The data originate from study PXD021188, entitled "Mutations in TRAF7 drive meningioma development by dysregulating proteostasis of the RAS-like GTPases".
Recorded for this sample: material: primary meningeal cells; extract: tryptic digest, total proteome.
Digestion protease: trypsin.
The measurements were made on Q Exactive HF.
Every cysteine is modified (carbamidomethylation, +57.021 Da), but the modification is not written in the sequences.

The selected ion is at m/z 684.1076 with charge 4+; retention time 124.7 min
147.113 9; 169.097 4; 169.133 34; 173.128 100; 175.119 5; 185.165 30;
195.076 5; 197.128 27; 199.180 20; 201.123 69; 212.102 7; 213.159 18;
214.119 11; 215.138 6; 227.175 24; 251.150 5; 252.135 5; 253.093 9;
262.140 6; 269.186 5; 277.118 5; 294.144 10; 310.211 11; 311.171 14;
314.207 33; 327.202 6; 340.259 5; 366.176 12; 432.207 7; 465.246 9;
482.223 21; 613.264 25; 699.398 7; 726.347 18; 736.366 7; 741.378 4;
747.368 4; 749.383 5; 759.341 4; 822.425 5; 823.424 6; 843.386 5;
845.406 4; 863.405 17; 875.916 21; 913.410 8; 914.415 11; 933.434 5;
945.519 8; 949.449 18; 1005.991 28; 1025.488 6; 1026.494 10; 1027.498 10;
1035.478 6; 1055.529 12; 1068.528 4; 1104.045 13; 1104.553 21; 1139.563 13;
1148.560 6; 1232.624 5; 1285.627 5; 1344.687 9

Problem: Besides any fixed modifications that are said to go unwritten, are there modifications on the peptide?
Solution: Negative.

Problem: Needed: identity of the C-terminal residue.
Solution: Lysine, K.

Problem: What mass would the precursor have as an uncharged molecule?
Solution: 2732.401 Da, i.e. (m/z − 1.00728) × 4.

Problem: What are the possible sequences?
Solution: {"SLLVNPVLFPNREDYIHLMGYDK": 0.99}

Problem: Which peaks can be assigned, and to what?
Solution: 147.113 (y1); 262.140 (y2); 482.223 (y4); 613.264 (y5); 726.347 (y6); 863.405 (y7); 432.207 (y7++); 1139.563 (y9); 875.916 (y14++); 949.449 (y15++); 1005.991 (y16++); 1055.529 (y17++); 1104.045 (y18++); 736.366 (y18+++); 201.123 (b2); 314.207 (b3); 173.128 (a2); 169.133 (int(PV-CO)); 185.165 (int(LV-CO)); 197.128 (int(PV)); 199.180 (int(LL-CO)); 212.102 (int(NP)); 213.159 (int(LV)); 214.119 (int(VN)); 227.175 (int(LL)); 251.150 (int(IH)); 310.211 (int(PVL)); 311.171 (int(VNP)); 327.202 (int(LVN)); 1104.553 (y18++ iso1)

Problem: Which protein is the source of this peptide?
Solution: Transmembrane protein 70, mitochondrial (TMEM70, Q9BUB7), residues 218 to 240.

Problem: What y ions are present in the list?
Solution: y1, y2, y4, y5, y6, y7, y9, y14, y15, y16, y17 and y18.

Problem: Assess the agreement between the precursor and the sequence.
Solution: theoretical_mz=684.1072; error=+0.6 ppm.